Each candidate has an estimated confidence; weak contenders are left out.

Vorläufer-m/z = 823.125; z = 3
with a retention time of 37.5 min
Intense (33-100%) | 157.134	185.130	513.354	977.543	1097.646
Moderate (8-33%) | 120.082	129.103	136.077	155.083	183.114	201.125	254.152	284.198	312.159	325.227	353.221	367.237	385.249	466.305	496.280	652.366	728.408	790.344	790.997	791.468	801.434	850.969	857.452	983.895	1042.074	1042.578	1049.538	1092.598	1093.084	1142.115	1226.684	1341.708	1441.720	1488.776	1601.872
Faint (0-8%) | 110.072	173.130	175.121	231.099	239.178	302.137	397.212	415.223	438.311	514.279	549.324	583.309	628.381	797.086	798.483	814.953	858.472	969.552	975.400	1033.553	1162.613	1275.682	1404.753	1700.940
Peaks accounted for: 120.082 -> F immonium, 129.103 -> y1-H2O, 155.083 -> internal PG, 157.134 -> a2, 173.130 -> internal VT-CO, 183.114 -> internal VT-H2O, 185.130 -> b2, 201.125 -> internal VT, 231.099 -> internal TE, 254.152 -> internal PGV, 284.198 -> b3, 353.221 -> internal PGVV, 367.237 -> b4-H2O, 385.249 -> b4, 466.305 -> internal PGVVL, 496.280 -> b5-H2O, 513.354 -> y4, 549.324 -> y10 2+, 628.381 -> y5, 798.483 -> y7, 801.434 -> y14 2+, 850.969 -> y15 2+, 977.543 -> y18 2+, 1033.553 -> y19-NH3 2+, 1042.074 -> y19 2+, 1042.578 -> y19 2+ isotope, 1092.598 -> y20 2+, 1097.646 -> y10, 1142.115 -> y21 2+, 1226.684 -> y11, 1341.708 -> y12, 1488.776 -> y13, 1601.872 -> y14, 1700.940 -> y15
Rank 1: ALVTEPGVVLFDEPTTGLDPIRK
Confidence: almost certain
Other contenders: -
Bonds covered: 13 of 22
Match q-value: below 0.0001
Precursor neutral mass: 2466.353 Da
Order taken from the database: A1-L2, P6-V8, P14-T16, G17-L18, P20-K23

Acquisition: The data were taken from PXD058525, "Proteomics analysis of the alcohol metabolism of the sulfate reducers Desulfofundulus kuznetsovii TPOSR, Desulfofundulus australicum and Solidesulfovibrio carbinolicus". Sample conditions: material: cells; genotype: wild type; treatment: electron donor: methanol; dose: 20 mM; medium: sulfate basal medium with cobalt and vitamin B12; time: mid-exponential phase. Digest: trypsin. Recorded with HCD fragmentation (instrument: Orbitrap Exploris 480).